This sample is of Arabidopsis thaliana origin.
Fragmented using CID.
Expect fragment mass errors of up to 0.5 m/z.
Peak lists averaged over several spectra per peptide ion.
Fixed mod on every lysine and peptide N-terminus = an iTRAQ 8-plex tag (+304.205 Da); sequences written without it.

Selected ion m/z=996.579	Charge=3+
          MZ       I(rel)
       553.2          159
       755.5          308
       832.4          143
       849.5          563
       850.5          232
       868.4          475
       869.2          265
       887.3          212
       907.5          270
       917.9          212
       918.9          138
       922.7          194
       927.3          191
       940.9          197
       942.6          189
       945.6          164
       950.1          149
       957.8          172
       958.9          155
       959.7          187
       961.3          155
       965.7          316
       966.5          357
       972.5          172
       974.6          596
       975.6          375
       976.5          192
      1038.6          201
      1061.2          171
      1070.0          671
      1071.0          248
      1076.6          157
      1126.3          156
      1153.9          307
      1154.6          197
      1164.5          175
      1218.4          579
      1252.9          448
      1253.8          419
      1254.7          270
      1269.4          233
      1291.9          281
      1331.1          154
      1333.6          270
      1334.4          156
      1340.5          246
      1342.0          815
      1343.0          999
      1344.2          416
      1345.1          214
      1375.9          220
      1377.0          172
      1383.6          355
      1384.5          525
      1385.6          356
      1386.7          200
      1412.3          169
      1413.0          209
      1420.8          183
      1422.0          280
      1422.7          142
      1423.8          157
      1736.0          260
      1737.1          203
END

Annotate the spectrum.
b2 = 553.2 | y8(2+) = 755.5 | y5 = 849.5 | y5 iso1 = 850.5 | y10(2+) = 868.4 | b6 = 907.5 | b14-H2O(2+) = 1061.2 | b14(2+) = 1070.0 | y14(2+) = 1076.6 | b8 or b16(2+) = 1153.9 | y17(2+) = 1218.4 | b9 = 1252.9 | b9 iso1 = 1253.8 | b18(2+) = 1269.4 | y18(2+) = 1291.9 | y10 = 1736.0 | y10 iso1 = 1737.1

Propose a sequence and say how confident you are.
{"TFPVSAFVVPEVEKPATEK": "almost certain"}

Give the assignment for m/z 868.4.
m/z 868.4 is identified as y10(2+), representing the last 10 residues (PEVEKPATEK), charge 2+.

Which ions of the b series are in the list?
b2, b6, b9, b14 and b18.

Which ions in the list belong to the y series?
y5, y8, y10, y14, y17 and y18.